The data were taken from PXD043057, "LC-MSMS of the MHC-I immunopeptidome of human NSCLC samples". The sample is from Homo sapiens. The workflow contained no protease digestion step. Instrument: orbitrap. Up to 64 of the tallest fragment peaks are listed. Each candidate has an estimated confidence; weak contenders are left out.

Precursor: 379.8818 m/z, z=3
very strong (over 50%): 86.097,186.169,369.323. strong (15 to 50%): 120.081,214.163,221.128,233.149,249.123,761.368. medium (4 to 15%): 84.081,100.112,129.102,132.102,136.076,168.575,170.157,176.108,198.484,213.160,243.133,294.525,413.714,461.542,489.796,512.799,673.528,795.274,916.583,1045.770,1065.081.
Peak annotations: no ion series assigned
Shortlist: no confident match